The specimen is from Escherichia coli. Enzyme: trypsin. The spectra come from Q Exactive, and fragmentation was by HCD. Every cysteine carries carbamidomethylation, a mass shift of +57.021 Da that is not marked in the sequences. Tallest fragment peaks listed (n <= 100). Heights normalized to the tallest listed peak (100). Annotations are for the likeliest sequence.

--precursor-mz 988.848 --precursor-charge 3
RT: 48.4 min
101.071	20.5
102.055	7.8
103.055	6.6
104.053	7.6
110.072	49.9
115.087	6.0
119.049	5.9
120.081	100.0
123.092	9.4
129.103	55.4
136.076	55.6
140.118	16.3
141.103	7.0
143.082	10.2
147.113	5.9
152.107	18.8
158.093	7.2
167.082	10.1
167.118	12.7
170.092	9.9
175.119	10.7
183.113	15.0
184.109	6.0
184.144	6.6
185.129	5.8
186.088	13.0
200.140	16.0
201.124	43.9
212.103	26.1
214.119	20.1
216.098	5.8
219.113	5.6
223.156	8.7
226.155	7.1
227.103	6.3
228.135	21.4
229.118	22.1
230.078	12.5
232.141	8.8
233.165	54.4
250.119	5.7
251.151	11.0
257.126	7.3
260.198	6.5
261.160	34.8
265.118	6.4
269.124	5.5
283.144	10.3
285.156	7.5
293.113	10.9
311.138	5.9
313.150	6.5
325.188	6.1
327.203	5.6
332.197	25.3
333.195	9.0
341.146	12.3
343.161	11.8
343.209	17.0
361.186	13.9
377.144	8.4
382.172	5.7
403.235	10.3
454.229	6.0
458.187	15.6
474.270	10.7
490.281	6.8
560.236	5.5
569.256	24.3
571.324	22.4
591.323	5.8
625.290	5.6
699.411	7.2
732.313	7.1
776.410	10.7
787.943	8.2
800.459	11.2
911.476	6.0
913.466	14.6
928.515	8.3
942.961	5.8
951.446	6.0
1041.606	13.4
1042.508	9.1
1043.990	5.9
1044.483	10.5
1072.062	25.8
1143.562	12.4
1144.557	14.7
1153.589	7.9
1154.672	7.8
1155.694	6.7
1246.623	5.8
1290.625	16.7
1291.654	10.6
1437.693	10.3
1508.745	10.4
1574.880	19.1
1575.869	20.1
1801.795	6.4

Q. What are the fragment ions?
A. 147.113 [y1], 260.198 [y2], 699.411 [y6], 800.459 [y7], 928.515 [y8], 1041.606 [y9], 1154.672 [y10], 1574.880 [y13], 787.943 [y13(2+)], 1072.062 [y18(2+)], 1153.589 [y19(2+)], 261.160 [b2], 332.197 [b3], 403.235 [b4], 474.270 [b5], 129.103 [y1-18], 911.476 [y8-17], 1144.557 [b11-18], 233.165 [a2], 214.119 [internal-AAA], 216.098 [internal-TGG], 257.126 [internal-AAN], 285.156 [internal-AAAA], 327.203 [internal-IAAA], 341.146 [internal-PEN], 454.229 [internal-PENI], 569.256 [internal-PENID], 101.071 [imm(Q)], 102.055 [imm(E)], 110.072 [imm(H)], 120.081 [imm(F)], 136.076 [imm(Y)]

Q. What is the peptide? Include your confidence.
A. {"FIAAAANYPENIDPWHILQTGGK[Crotonyl]EIK": "near certain, 99%"}
Further peaks fit a co-eluting peptide: DLNDFATVNATYEAFFTEHNATFPAR (3+), giving 175.119 [y1], 229.118 [b2], 343.161 [b3], 343.209 [y3], 458.187 [b4], 490.281 [y4], 591.323 [y5], 776.410 [y7], 913.466 [y8], 1042.508 [y9], 1143.562 [y10], 1290.625 [y11], 1437.693 [y12]